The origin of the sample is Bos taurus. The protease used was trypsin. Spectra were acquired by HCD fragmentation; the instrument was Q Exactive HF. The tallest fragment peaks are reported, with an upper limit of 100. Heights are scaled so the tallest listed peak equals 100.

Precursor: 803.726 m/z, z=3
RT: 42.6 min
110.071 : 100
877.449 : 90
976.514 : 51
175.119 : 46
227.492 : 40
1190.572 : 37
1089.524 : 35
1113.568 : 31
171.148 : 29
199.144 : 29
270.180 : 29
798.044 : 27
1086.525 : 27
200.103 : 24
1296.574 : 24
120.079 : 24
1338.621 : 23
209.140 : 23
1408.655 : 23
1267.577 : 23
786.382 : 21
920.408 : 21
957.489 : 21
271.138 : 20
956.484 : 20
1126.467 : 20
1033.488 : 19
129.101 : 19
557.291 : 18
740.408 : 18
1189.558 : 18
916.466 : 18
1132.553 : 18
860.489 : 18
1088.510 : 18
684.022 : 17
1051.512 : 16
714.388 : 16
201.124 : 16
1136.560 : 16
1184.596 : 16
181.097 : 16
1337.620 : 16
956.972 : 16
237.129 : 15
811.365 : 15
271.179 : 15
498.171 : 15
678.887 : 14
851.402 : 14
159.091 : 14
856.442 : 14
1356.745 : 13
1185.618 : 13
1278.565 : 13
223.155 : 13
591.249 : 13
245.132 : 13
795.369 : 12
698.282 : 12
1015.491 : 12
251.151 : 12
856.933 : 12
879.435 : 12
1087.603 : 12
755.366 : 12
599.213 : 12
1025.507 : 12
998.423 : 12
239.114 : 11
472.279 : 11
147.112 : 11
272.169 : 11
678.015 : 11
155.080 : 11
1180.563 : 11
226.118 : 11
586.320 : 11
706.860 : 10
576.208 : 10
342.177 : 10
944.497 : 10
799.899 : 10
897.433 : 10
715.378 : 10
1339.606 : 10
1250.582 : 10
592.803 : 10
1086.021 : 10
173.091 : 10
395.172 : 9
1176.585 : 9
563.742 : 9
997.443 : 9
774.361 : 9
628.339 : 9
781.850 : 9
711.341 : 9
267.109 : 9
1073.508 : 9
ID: AC[+57.0215]EHTVLADEVAHVYQSNLPR - almost certain, 99%
Calculated mass: 2408.1543 Da
Matched intensity: 36%
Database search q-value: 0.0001
Neutral mass: 2408.156 Da
Annotation:
175.119	y1
272.169	y2
586.320	y5
714.388	y6
877.449	y7
976.514	y8
1113.568	y9
557.291	y9++
1184.596	y10
592.803	y10++
706.860	y12++
799.899	y14++
856.442	y15++
956.484	y17++
1089.524	y19++
498.171	b4
599.213	b5
698.282	b6
811.365	b7
997.443	b9
1126.467	b10
563.742	b10++
1296.574	b12
755.366	y13-H2O++
1278.565	b12-H2O
798.044	prec-NH3+++
110.071	imm H